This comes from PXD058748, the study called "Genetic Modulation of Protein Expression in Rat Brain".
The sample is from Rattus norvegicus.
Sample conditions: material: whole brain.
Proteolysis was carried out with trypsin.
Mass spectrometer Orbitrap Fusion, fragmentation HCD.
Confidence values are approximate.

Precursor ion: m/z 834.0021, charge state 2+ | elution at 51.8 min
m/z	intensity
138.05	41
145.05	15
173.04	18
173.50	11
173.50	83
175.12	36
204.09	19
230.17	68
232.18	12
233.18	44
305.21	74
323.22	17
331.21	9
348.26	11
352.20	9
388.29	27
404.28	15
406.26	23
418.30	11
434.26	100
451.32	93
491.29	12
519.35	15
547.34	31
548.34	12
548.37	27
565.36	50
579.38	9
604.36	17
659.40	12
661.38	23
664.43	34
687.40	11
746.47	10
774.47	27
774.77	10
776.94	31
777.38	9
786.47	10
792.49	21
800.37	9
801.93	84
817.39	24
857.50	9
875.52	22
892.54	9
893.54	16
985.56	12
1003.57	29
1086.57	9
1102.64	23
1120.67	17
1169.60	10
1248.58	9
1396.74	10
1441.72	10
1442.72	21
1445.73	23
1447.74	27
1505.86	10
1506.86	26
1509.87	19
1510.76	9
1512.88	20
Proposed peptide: (tmtpro)-EIGGLTQVNK(tmtpro)
Confidence: 99%
Modifications: a TMTpro tag on the N-terminus and a TMTpro tag on K10; Formula: C61[13C]14H129N15[15N]4O22; Monoisotopic mass: 1665.9911 Da; Mass error: -0.9 ppm; Bond coverage: 9 of 9; Precursor neutral mass: 1665.990 Da; Order not shown by the fragments: none
Identified fragments:
138.05	41	unknown
145.05	15	unknown
173.04	18	unknown
173.50	11	unknown
173.50	83	unknown
175.12	36	unknown
204.09	19	unknown
230.17	68	unknown
232.18	12	unknown
233.18	44	unknown
305.21	74	intact tag
323.22	17	unknown
331.21	9	unknown
348.26	11	unknown
352.20	9	unknown
388.29	27	unknown
404.28	15	unknown
406.26	23	a1
418.30	11	unknown
434.26	100	b1
451.32	93	y1
491.29	12	unknown
519.35	15	a2
547.34	31	b2
548.34	12	y2-NH3
548.37	27	unknown
565.36	50	y2
579.38	9	unknown
604.36	17	b3
659.40	12	unknown
661.38	23	b4
664.43	34	y3
687.40	11	unknown
746.47	10	a5
774.47	27	b5
774.77	10	unknown
776.94	31	unknown
777.38	9	unknown
786.47	10	unknown
792.49	21	y4
800.37	9	unknown
801.93	84	unknown
817.39	24	unknown
857.50	9	b6-H2O
875.52	22	b6
892.54	9	unknown
893.54	16	y5
985.56	12	b7-H2O
1003.57	29	b7
1086.57	9	unknown
1102.64	23	b8
1120.67	17	y8
1169.60	10	unknown
1248.58	9	unknown
1396.74	10	unknown
1441.72	10	unknown
1442.72	21	unknown
1445.73	23	unknown
1447.74	27	unknown
1505.86	10	unknown
1506.86	26	unknown
1509.87	19	unknown
1510.76	9	unknown
1512.88	20	unknown